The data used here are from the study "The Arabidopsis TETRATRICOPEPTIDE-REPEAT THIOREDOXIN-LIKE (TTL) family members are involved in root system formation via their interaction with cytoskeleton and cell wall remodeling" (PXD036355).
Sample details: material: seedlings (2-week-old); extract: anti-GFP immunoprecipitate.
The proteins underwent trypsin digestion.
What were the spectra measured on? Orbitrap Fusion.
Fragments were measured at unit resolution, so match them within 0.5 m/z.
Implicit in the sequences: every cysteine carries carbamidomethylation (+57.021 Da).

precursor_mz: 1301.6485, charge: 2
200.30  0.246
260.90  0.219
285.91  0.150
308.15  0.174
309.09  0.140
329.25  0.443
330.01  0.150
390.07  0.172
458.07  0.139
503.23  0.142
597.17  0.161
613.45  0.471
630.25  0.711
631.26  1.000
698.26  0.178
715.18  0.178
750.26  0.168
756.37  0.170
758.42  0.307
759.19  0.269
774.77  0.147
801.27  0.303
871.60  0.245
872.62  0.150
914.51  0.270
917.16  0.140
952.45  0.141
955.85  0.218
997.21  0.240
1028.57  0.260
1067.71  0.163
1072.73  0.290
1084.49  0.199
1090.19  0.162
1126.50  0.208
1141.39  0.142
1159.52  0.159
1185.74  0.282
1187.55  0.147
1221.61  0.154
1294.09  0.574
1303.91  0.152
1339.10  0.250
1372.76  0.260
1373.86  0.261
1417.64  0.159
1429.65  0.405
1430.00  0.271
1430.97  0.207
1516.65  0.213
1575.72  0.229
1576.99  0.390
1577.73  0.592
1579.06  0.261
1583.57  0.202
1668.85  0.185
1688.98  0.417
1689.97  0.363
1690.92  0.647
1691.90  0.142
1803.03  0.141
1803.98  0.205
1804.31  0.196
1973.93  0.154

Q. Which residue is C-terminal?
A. Arginine (R).

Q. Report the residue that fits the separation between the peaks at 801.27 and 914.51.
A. The gap amounts to 113.24; the matching residue is leucine or isoleucine (L/I) at residue mass 113.08.

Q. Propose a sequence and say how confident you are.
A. AQEMFGHLLFGADTNVIQPMNIR
Estimated confidence: 99%

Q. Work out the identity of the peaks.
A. 200.30 is b2, 329.25 is b3, 613.45 is y5-17, 630.25 is y5, 715.18 is y13(2+), 758.42 is y6, 801.27 is b7, 871.60 is y7, 872.62 is y7 13C, 914.51 is b8, 1067.71 is y9-17, 1185.74 is y10, 1417.64 is b13, 1688.98 is y15, 1689.97 is y15 13C